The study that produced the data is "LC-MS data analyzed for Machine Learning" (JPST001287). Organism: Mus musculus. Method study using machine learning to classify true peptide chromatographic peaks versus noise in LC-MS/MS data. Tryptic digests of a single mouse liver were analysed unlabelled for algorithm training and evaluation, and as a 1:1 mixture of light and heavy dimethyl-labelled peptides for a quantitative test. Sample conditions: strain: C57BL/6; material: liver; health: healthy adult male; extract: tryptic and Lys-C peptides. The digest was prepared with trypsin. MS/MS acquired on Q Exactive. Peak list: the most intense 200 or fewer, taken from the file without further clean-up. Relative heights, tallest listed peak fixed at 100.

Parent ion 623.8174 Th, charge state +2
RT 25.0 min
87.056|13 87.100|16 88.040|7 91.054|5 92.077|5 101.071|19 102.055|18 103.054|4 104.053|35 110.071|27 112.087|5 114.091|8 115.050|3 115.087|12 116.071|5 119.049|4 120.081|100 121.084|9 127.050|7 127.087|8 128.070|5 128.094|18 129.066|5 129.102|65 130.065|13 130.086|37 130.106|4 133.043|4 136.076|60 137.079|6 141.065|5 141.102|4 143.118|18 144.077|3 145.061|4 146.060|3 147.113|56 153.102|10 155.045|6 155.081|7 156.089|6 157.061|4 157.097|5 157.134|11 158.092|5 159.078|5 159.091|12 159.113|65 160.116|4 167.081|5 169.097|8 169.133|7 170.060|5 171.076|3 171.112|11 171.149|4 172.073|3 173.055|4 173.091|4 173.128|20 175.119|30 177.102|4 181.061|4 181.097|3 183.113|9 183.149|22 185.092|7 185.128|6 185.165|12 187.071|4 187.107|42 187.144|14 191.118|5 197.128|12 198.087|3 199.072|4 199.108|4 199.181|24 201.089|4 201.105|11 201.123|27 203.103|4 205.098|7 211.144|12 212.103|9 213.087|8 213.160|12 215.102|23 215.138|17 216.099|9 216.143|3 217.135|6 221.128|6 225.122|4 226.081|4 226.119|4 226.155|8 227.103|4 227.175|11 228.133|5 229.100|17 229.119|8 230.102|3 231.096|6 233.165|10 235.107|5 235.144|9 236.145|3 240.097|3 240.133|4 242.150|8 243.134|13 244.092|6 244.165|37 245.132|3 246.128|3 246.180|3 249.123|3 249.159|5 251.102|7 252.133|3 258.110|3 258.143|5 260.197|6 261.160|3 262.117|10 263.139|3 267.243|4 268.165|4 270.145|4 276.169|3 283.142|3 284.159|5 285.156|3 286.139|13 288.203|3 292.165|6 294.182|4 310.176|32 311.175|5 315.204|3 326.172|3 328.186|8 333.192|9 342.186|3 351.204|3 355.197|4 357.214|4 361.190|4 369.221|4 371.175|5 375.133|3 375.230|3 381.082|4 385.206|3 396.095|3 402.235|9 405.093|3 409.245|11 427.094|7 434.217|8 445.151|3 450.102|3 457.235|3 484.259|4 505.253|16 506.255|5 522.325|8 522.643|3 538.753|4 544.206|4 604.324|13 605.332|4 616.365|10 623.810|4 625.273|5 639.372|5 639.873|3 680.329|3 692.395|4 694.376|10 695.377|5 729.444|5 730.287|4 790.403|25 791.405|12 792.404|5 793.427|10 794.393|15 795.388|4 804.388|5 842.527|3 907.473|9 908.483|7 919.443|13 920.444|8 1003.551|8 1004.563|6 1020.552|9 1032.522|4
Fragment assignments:
y1 175.12
y3 434.22
y4 505.25
y5 604.32
y6 790.40
y7 919.44
y8 1032.52
b2 215.10
b3 328.19
y1-NH3 158.09
b3-H2O 310.18
a1 88.04
a2 187.11
parent^2 623.81
imm E 102.06
imm R-NH3 112.09
imm C(cam) 133.04
imm W 159.09
y4+i 506.26
y5+i 605.33
y6+i 791.41
y6+2i 792.40
y7+i 920.44
Peptide: DVLEWVAC[Carbamidomethyl]VR
Chance of being right: 0.99
Monoisotopic mass: 1245.6176 Da; Bonds covered: 7 of 9; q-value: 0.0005; Species: Mus musculus; Measured neutral mass: 1245.620 Da